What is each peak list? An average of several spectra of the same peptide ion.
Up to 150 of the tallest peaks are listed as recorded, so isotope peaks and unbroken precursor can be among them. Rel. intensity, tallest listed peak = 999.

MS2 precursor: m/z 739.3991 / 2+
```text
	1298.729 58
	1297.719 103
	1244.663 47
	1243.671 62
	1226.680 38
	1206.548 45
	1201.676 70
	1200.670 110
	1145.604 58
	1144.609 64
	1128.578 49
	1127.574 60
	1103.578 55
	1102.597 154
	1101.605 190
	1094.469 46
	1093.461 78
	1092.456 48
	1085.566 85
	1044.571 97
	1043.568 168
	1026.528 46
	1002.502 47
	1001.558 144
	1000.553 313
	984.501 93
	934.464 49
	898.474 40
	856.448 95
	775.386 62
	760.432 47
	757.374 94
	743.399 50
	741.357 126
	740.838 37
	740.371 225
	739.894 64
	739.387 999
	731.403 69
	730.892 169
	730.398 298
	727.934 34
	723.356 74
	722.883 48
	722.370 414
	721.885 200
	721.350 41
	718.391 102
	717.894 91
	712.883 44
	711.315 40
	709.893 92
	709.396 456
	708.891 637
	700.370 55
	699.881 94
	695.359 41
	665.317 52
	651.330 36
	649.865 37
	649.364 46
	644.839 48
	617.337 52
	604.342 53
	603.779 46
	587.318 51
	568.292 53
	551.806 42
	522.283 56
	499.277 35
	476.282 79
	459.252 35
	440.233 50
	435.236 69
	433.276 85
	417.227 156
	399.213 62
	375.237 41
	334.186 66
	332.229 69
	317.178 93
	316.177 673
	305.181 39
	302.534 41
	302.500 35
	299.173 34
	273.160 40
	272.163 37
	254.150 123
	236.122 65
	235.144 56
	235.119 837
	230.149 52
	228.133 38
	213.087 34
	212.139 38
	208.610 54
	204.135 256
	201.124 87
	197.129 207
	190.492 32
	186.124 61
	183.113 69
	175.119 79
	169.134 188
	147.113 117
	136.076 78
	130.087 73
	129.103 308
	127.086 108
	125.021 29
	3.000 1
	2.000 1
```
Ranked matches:
1. HPVTPWGVQT(+43.01)KGK	99%
PTMs: carbamylation on T10
Chemical formula: C67H104N20O18
Calculated mass: 1476.7837 Da
Share of listed intensity explained: 44%
Bond coverage: 10 of 12
Source protein: Large ribosomal subunit protein uL2 (rplB, P60422)
Residues: 243-255
Protein's organism: Escherichia coli
Marked peaks: 129.103 y1-H2O, 130.087 y1-NH3, 147.113 y1, 169.134 internal PV-CO, 183.113 internal VT-H2O, 186.124 y2-H2O, 197.129 internal PV, 201.124 internal VT, 204.135 y2, 228.133 internal VQ, 235.119 b2, 236.122 b2 iso1, 273.160 internal T(+43.01)K, 316.177 b3-H2O, 317.178 b3-H2O iso1, 332.229 y3, 334.186 b3, 417.227 b4-H2O, 435.236 b4, 440.233 internal PWGV, 459.252 y4-NH3, 476.282 y4, 522.283 y9^2+, 568.292 internal PWGVQ, 587.318 y5-NH3, 604.342 y5, 730.398 prec-H2O^2+, 730.892 prec-H2O^2+ iso1, 731.403 prec-H2O^2+ iso2, 743.399 y7-NH3, 757.374 b7-H2O, 760.432 y7, 775.386 b7, 856.448 b8-H2O, 984.501 b9-H2O, 1002.502 b9, 1026.528 y9-NH3, 1043.568 y9, 1044.571 y9 iso1, 1127.574 y10-NH3, 1128.578 y10-NH3 iso1, 1144.609 y10, 1145.604 y10 iso1, 1243.671 y11, 1244.663 y11 iso1

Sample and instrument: Species of origin: Escherichia coli. How were the ions fragmented? By HCD.